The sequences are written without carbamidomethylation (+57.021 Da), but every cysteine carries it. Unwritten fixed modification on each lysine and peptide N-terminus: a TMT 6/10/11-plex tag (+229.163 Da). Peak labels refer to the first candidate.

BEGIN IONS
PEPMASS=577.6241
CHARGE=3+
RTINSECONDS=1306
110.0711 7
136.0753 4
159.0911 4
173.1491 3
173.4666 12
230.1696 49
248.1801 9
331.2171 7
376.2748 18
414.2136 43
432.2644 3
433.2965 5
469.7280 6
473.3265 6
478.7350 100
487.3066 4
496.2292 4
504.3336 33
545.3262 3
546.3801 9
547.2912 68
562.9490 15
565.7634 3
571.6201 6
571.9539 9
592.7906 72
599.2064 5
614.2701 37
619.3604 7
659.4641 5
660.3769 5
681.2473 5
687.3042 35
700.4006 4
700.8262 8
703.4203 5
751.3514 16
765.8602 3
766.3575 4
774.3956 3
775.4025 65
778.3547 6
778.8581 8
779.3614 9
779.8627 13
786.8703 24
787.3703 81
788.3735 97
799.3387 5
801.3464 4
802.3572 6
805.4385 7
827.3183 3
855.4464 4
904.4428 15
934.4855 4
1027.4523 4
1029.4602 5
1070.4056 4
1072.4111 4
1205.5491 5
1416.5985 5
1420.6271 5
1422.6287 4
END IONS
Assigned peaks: 159.0911 -> immonium W, 230.1696 -> intact tag, 331.2171 -> b1, 376.2748 -> y1, 432.2644 -> b2, 469.7280 -> y5-H2O++, 478.7350 -> y5++, 487.3066 -> y2-NH3, 504.3336 -> y2, 547.2912 -> b3, 571.6201 -> p-H2O+++, 571.9539 -> p-NH3+++, 592.7906 -> y7++, 619.3604 -> y3, 660.3769 -> b4, 700.8262 -> y9++, 775.4025 -> b5, 805.4385 -> y4
Peptide call: TTDIDEWDQK and a sodium ion in place of a proton (+21.982 Da), position not fixed by the fragments [90%]
Source protein: E3 ubiquitin ligase complex SCF subunit (CTHT_0027110, G0S6W5)
Residues: 87-96
Neutral mass: 1729.850 Da

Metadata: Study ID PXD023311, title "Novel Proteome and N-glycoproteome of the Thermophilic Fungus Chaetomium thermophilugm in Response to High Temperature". The sample was taken from Thermochaetoides thermophila. Protein digestion was performed with trypsin. The instrument in this experiment was Q Exactive Plus; ions were fragmented by HCD.